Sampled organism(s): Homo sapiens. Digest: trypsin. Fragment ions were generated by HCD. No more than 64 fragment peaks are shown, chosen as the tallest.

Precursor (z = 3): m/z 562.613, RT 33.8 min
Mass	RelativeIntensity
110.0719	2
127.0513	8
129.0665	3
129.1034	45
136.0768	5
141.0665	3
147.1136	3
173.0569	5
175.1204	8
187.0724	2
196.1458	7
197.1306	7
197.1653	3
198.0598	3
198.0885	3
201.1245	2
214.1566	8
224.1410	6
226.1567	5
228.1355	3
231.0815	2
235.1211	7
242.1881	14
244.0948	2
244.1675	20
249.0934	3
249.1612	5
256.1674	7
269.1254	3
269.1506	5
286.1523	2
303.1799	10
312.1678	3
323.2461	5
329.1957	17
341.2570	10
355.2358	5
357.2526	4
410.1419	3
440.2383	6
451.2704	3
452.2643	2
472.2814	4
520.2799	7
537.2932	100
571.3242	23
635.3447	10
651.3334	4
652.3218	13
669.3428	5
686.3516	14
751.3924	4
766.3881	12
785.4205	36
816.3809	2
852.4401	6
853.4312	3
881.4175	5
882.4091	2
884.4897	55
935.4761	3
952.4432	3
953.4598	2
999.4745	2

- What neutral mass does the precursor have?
  Result 1684.817 Da; calc: (m/z − 1.00728) × 3.

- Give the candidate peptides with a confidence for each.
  {"QLLNSMM[+15.9949]TVDPHQR": "95%"}

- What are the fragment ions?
  110.07,imm H
175.12,y1
214.16,a2
224.14,b2-H2O
269.15,y4(2+)
286.15,y2-NH3
303.18,y2
355.24,b3
440.24,y3
451.27,b4-H2O
537.29,y4
652.32,y5
669.34,b6-H2O
751.39,y6
816.38,b7-H2O
852.44,y7
935.48,y8-CH4SO
999.47,y8

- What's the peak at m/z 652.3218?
  m/z: 652.3218 | Ion: y5 | Description: the last 5 residues (DPHQR), charge 1+

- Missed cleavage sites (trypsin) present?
  There are none.

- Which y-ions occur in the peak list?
  y1, y2, y3, y4, y5, y6, y7 and y8.

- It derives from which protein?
  Serine/threonine-protein kinase 16 (STK16, O75716), residues 267 to 280.